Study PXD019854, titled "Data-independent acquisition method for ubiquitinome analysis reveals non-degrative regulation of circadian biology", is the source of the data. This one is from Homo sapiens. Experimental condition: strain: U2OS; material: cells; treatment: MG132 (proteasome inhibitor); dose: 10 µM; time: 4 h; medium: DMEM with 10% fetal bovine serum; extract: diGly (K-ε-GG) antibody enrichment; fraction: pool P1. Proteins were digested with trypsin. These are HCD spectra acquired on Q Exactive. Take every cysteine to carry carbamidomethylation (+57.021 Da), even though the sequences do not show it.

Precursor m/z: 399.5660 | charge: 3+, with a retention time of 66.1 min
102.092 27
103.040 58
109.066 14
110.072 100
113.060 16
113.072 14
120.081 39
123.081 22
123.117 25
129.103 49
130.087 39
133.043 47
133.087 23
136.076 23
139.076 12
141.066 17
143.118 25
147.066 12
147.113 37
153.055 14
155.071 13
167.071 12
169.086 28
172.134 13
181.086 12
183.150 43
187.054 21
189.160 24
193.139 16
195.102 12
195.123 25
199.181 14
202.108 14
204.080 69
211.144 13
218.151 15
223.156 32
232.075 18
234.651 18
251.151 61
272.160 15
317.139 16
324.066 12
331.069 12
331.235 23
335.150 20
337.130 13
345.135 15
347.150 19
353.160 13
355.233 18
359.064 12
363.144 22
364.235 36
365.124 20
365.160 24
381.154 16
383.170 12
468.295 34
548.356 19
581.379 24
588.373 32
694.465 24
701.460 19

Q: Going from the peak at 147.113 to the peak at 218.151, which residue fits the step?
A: The two peaks differ by 71.038; this matches alanine (A), residue mass 71.037.

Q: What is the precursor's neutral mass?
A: First m/z − 1.00728, then × 3: 1195.676 Da.

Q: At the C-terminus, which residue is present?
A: The residue is lysine (K).

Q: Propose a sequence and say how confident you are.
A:
1. CATGILIHLAK, probability 99%

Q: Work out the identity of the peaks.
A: [(147.113, "y(1)"), (218.151, "y(2)"), (331.235, "y(3)"), (468.295, "y(4)"), (234.651, "y(4)^2+"), (581.379, "y(5)"), (694.465, "y(6)"), (232.075, "b(2)"), (129.103, "y(1)-H2O"), (130.087, "y(1)-NH3"), (133.043, "a(1)"), (204.080, "a(2)"), (272.160, "internal-TGI"), (364.235, "internal-LIH"), (110.072, "immonium H")]

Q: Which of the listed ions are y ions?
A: y1, y2, y3, y4, y5 and y6.

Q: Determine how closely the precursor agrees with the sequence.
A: The m/z should be 399.5655 in theory, so the error is +1.2 ppm.

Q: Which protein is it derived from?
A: Cell division cycle-associated 7-like protein (CDCA7L, Q96GN5), residues 422 to 432.

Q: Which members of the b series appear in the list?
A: b2.